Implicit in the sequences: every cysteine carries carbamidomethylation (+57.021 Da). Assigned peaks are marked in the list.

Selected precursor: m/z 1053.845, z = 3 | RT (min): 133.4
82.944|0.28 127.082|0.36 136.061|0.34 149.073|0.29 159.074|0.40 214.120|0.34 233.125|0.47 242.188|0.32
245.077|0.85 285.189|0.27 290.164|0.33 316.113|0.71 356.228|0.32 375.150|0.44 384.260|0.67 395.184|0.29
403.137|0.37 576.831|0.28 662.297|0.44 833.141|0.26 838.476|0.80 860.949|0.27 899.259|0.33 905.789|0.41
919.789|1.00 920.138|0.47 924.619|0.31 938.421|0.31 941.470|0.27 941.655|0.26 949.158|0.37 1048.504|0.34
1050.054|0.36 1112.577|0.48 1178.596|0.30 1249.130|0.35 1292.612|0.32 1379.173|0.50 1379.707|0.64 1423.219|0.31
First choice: not identified

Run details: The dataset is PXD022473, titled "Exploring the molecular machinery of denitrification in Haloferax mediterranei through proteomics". The sample was taken from Haloferax mediterranei ATCC 33500. Proteolysis was carried out with trypsin. Fragmentation | CID.